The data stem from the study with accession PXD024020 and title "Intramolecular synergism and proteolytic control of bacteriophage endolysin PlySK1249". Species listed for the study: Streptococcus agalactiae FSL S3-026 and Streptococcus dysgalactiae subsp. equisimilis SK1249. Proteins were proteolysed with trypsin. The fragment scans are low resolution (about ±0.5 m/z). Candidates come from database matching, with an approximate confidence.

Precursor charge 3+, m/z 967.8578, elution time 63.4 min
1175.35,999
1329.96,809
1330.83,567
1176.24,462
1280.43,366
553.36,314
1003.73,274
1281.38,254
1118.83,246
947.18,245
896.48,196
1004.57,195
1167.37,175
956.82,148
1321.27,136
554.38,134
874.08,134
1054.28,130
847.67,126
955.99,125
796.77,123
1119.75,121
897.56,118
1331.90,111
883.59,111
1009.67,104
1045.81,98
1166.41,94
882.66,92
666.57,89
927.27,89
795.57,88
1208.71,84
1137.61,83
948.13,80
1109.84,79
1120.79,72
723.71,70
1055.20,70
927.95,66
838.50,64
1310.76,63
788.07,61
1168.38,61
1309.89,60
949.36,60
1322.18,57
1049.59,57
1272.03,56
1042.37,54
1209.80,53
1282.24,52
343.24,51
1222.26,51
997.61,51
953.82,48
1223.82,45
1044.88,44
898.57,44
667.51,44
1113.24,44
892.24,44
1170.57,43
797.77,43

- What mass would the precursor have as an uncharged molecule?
  Using (m/z − 1.00728) × 3, the mass is 2900.552 Da.

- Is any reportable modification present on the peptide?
  Negative.

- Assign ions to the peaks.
  343.24,y3
553.36,y5
666.57,y6
795.57,y7
896.48,y8
1009.67,y9
1137.61,y10
1208.71,y11
1309.89,y12
927.27,y17²⁺
1042.37,y19²⁺
1167.37,y21²⁺
1049.59,b9
723.71,b13²⁺
796.77,b14²⁺
847.67,b15²⁺
947.18,b17²⁺
1003.73,b18²⁺
1054.28,b19²⁺
1118.83,b20²⁺
1175.35,b21²⁺
1280.43,b23²⁺
1329.96,b24²⁺
788.07,b14-H2O²⁺
838.50,b15-H2O²⁺
874.08,b16-H2O²⁺
882.66,y16-H2O²⁺ or b16²⁺
554.38,y5 M+1
667.51,y6 M+1
897.56,y8 M+1
1209.80,y11 M+1

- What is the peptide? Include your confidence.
  1) NQVNIHLTEAHSTFTAQLTEIPIVPK (high)

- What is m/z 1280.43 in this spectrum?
  The ion observed at m/z 1280.43 is b23²⁺. It represents the first 23 residues (NQVNIHLTEAHSTFTAQLTEIPI), charge 2+.

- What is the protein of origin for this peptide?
  ABC transporter substrate-binding protein (dppA, A0A0H1JN86, Streptococcus agalactiae), residues 149 to 174 (shared; other genes: 3).

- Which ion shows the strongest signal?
  Peak at m/z 1175.35, assigned b21²⁺: the first 21 residues (NQVNIHLTEAHSTFTAQLTEI), charge 2+.

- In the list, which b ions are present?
  b9, b13, b14, b15, b17, b18, b19, b20, b21, b23 and b24.